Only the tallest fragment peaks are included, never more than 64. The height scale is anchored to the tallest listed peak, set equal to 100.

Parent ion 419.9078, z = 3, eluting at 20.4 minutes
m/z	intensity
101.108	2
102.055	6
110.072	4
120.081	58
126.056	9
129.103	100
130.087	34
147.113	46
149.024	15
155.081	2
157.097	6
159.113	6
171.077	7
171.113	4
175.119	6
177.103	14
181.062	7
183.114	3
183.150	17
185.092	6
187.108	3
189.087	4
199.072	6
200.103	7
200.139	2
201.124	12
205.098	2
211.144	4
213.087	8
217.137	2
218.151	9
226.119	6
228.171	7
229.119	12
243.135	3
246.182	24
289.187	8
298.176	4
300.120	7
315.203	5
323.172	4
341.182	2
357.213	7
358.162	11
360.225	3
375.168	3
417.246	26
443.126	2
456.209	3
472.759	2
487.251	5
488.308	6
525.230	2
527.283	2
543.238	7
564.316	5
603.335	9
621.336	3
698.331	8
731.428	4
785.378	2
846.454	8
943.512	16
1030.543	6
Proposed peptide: KVSPDKDLEVK
Match probability: 99%
Calculated mass: 1256.6976 Da | Bond coverage: 8 of 10 | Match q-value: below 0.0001 | Order not shown by the fragments: K1-V2, L8-E9
Labelled peaks:
101.11 → a1
102.06 → imm(E)
129.10 → y1-H2O
130.09 → y1-NH3
147.11 → y1
211.14 → b2-NH3
228.17 → b2
246.18 → y2
298.18 → b3-NH3
300.12 → internal SPD
315.20 → b3
341.18 → internal PDK
357.21 → y3-H2O
358.16 → internal DLE
456.21 → internal PDKD
488.31 → y4
527.28 → b5
603.34 → y5
698.33 → internal PDKDLE
731.43 → y6
846.45 → y7
943.51 → y8
1030.54 → y9
Apparently also in the isolation window: ESGFGAAAK (2+), giving y2 218.15, y3 289.19, y4 360.23, y5 417.25, y6 564.32, y7 621.34

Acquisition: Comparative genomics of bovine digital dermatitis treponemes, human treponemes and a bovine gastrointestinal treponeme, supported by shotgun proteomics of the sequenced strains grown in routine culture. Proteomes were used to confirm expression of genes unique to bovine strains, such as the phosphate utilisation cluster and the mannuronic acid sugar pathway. Conditions of this sample: material: cell pellet. The enzyme used for digestion was trypsin. The instrument was Q Exactive.